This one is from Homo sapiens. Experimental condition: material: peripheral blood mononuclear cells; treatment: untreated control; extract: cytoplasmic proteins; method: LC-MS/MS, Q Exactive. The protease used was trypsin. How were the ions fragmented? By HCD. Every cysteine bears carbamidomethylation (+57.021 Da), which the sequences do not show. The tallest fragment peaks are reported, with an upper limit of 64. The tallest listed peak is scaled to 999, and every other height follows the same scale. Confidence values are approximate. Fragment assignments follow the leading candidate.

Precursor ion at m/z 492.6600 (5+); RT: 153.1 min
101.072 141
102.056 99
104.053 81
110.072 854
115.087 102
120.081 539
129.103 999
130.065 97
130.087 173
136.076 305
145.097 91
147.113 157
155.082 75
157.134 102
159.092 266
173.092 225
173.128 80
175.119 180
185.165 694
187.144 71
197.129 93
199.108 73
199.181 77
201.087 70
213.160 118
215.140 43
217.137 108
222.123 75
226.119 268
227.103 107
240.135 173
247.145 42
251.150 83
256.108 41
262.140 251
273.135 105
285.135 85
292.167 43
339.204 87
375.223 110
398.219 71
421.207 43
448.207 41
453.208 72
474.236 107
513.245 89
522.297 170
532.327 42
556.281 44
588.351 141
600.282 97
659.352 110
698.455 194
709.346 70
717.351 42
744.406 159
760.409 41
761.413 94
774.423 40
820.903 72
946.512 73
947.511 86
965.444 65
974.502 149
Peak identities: 101.072 -> imm. Q, 102.056 -> imm. E, 110.072 -> imm. H, 120.081 -> imm. F, 129.103 -> y(1)-H2O, 130.087 -> y(1)-NH3, 136.076 -> imm. Y, 147.113 -> y(1), 185.165 -> a(2), 213.160 -> b(2), 262.140 -> y(2), 339.204 -> internal PQL, 375.223 -> y(3), 398.219 -> internal LHF, 421.207 -> internal EKY, 453.208 -> internal HSDL, 513.245 -> internal DLHF, 522.297 -> y(4), 556.281 -> y(9)^2+, 659.352 -> y(5), 820.903 -> y(14)-NH3^2+, 974.502 -> y(8)
Possible peptides:
- VIAEKYPQLTGFHSDLHFLDK via the M+1 peak	favoured, 80%
- VIAEKYPQ(deam)LTGFHSDLHFLDK	outside chance, 10%
Protein match: Formin-like protein 1 (FMNL1, O95466); Protein positions: 886-906; Organism: Homo sapiens; Precursor neutral mass: 2458.264 Da (M+1 peak)